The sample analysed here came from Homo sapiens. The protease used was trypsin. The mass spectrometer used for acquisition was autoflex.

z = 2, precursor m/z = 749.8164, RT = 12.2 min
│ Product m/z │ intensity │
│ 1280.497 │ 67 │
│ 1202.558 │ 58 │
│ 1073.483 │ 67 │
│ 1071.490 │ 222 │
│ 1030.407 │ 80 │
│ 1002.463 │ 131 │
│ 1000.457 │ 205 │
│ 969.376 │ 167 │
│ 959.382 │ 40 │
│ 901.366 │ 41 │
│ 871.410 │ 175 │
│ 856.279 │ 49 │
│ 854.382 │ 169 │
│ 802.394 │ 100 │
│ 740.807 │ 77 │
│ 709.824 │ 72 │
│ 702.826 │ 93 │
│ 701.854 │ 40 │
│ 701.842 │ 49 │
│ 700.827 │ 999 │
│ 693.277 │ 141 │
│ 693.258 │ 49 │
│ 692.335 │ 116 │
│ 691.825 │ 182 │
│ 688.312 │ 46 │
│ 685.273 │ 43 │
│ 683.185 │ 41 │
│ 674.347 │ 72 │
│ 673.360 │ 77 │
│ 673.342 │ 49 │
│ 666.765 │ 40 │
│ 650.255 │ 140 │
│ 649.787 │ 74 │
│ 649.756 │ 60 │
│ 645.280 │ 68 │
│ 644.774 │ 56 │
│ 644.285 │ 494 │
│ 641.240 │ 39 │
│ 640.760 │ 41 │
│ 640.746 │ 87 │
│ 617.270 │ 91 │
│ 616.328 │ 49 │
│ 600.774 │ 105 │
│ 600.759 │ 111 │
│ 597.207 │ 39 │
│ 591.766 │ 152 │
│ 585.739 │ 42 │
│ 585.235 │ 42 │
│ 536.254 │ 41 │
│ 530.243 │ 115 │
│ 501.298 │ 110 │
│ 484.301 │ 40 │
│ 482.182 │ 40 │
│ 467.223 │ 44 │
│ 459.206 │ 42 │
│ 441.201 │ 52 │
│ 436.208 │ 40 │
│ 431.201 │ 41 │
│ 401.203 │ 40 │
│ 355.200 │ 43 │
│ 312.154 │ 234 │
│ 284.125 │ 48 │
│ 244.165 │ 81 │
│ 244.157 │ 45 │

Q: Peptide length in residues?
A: It contains 13 residues.

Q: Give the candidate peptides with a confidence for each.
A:
1. LSEAES(ph)EGDEKPK (confidence 0.99)

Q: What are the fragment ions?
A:
m/z 244.165: y2
m/z 312.154: b3-H2O
m/z 401.203: b4
m/z 436.208: y8-H3PO4++
m/z 501.298: y4
m/z 530.243: b5
m/z 536.254: y10-H3PO4++
m/z 585.235: y10++
m/z 585.739: y10++ iso1
m/z 600.774: y11-H3PO4++
m/z 616.328: y5
m/z 640.760: y11-H2O++
m/z 641.240: y11-NH3++
m/z 644.285: y12-H3PO4++
m/z 649.756: y11++
m/z 673.360: y6
m/z 693.277: y12++
m/z 700.827: precursor-H3PO4++
m/z 740.807: precursor-H2O++
m/z 802.394: y7
m/z 871.410: y8-H3PO4
m/z 969.376: y8
m/z 1000.457: y9-H3PO4
m/z 1071.490: y10-H3PO4
m/z 1280.497: y11-H2O

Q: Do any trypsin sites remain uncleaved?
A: No site was missed.

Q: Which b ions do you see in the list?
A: b4 and b5.

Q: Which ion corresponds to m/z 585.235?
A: For m/z 585.235, the assignment is y10++: the last 10 residues (AESEGDEKPK), charge 2+.

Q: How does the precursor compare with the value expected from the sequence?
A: From the calculated m/z, 749.8191, an error of -3.6 ppm follows.